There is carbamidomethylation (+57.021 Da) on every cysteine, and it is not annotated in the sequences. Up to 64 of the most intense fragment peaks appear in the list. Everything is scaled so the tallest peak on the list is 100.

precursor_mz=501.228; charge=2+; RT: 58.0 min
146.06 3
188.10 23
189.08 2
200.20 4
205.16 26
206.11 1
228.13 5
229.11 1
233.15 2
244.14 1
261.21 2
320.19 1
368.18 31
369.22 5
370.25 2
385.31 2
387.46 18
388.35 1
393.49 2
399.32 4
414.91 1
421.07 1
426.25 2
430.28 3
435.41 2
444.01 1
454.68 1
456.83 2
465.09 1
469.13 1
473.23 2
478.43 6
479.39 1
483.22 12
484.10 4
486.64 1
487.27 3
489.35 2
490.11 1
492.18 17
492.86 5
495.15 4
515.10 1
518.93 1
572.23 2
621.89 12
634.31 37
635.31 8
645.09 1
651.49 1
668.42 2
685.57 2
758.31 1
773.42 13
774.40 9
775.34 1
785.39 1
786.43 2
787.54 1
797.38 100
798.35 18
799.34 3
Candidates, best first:
1) SRDAGFYW 99%
Modifications: none
Elemental formula: C47H60N12O13
Calculated monoisotopic mass: 1000.4403 Da
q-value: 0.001
Protein match: Polymeric immunoglobulin receptor (PIGR, P01833)
Protein positions: 433-440
Species: Homo sapiens
Cleavage: one end was not made by the enzyme
Residues the ladder does not order: S1-A4
Fragment matches: b7 797.38; b6 634.31; y2 368.18; y1 205.16; y1-17 188.10; b7 M+1 798.35; precursor-18(2+) 492.18; b6 M+1 635.31; y2 M+1 369.22; b5 487.27; b4 430.28

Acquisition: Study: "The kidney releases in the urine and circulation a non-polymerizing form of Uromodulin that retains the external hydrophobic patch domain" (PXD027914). The sample under study is from Homo sapiens. The sample: method: Orbitrap Fusion Lumos, chymotrypsin digest, CID. Protease for the digest: chymotrypsin. Fragmentation: CID. Fragment m/z values are accurate only to about 0.5.